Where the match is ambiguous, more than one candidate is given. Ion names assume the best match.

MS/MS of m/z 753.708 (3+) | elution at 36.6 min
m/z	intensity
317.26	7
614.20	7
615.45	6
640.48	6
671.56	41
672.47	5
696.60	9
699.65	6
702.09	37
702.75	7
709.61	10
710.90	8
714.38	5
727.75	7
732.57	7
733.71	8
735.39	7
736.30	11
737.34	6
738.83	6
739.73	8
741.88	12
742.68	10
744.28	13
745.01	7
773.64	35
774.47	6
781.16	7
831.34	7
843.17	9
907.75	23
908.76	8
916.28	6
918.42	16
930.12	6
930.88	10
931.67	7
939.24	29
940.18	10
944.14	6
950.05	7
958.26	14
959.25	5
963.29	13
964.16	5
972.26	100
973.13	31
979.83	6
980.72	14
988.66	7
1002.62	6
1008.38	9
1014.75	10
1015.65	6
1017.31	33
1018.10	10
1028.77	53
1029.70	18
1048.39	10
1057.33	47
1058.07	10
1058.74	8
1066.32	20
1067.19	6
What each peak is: {"972.26": "b17^2", "1028.77": "b18^2", "1057.33": "b19^2", "671.56": "b12^2", "702.09": "y19^3", "773.64": "y13^2", "1017.31": "y18^2", "939.24": "y16^2", "907.75": "b16^2", "918.42": "y8", "843.17": "b15^2", "317.26": "y3", "988.66": "y17^2", "714.38": "b7"}
Possible sequences:
1. [Delta:H(2)C(2)]-EAGVSEDTRVRDLTEEELGK | 0.75
Measured neutral mass: 2258.102 Da

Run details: The origin of the sample is Bacillus subtilis subsp. subtilis str. 168. Sample details: strain: 168 trp+; material: cells (intracellular proteins); extract: Lys-C digest; method: LTQ Orbitrap Elite, CID. For these spectra the fragmentation method was CID. Fragments were measured at unit resolution, so match them within 0.5 m/z.